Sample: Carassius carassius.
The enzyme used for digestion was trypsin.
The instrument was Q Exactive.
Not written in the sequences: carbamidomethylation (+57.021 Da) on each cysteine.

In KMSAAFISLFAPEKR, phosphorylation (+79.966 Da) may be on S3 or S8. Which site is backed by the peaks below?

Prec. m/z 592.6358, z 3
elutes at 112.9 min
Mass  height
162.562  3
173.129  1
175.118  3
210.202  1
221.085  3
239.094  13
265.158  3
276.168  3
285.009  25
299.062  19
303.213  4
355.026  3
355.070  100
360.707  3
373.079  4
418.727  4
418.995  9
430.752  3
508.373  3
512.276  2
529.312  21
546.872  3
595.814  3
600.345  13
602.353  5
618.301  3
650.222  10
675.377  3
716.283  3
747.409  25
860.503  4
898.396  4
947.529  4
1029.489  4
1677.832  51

The modification lies on S3, hence KMS(ph)AAFISLFAPEKR. The site that agrees with y12++ at 675.377, b6+ at 716.283 and y8+ at 947.529 is S3 and not S8.

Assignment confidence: secure, 99%
Assigned peaks: 175.12 is y1+, 265.16 is y4++, 303.21 is y2+, 430.75 is y7++, 512.28 is y4-NH3+, 529.31 is y4+, 600.35 is y5+, 618.30 is b6-H3PO4+, 675.38 is y12++, 716.28 is b6+, 747.41 is y6+, 860.50 is y7+, 898.40 is b8-H2O+, 947.53 is y8+, 1029.49 is b9+